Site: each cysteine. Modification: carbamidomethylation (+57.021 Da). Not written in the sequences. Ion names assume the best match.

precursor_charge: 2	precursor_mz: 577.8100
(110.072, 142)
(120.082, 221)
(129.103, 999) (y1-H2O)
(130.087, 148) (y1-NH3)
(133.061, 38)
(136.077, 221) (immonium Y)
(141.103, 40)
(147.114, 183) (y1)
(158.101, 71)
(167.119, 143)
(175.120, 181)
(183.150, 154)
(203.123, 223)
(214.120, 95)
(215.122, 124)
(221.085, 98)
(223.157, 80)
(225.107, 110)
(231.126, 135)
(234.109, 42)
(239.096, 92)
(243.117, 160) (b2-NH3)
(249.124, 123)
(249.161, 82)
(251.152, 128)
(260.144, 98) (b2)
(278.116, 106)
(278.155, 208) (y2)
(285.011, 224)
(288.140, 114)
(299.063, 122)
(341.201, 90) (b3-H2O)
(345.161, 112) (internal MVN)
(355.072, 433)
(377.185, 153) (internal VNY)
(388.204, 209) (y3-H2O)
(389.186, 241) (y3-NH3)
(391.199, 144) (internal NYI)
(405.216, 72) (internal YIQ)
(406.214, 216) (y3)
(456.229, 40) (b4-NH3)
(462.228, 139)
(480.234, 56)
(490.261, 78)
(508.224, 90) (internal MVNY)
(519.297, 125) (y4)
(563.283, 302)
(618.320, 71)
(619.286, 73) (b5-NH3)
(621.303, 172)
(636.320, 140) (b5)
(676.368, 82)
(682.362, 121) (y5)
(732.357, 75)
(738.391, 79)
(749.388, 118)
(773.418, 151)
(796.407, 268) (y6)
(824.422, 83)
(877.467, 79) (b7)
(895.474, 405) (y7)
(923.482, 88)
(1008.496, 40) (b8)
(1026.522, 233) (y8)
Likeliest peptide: KMVNYIQMK (0.99)
From protein: Twinfilin-2 (TWF2, Q6IBS0); Precursor neutral mass: 1153.605 Da; Residues whose order the peaks leave open: none

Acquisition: The analysed material came from Homo sapiens. MS2 fragmentation method: HCD.